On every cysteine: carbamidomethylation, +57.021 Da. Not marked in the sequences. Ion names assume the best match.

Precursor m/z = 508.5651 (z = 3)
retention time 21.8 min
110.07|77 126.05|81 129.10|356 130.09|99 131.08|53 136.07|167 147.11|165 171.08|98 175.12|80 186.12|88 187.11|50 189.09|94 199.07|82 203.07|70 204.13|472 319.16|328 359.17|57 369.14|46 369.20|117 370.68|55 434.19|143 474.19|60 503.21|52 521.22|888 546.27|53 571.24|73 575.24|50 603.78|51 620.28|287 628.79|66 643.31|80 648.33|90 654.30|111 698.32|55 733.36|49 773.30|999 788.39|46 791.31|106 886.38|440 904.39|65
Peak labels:
- y1 +K, 147.11
- y2 +G, 204.13
- y3 +D, 319.16
- y4 +D, 434.19
- y5 +S, 521.22
- y6 +V, 620.28
- y7 +L, 733.36
- y10²⁺ +RSD, 546.27
- y11²⁺ +D, 603.78
- y12²⁺ +T, 654.30
- b7, 791.31
- b8 +L, 904.39
- y1-H2O, 129.10
- y1-NH3, 130.09
- y2-H2O, 186.12
- y2-NH3, 187.11
- y5-H2O, 503.21
- b2-H2O, 199.07
- b5-H2O, 571.24
- b7-H2O, 773.30
- b8-H2O, 886.38
- a2, 189.09
- internal SD, 203.07
- internal DRS, 359.17
- internal DRSD, 474.19
Candidates:
- ESTDRSDLVSDDGK (prob. 0.99)
Mods: none | Molecular formula: C59H98N18O29 | Calculated monoisotopic mass: 1522.6747 Da | Mass error: -0.8 ppm | Bonds covered: 10 of 13 | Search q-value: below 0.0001 | Protein: Guanine nucleotide exchange factor MSS4 (RABIF, A0A671YF29) | Neutral mass: 1522.673 Da

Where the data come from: The sample originates from Sparus aurata. Sample details: material: skin mucus; treatment: hypoxia. Digestion protease: trypsin. Recorded on Q Exactive.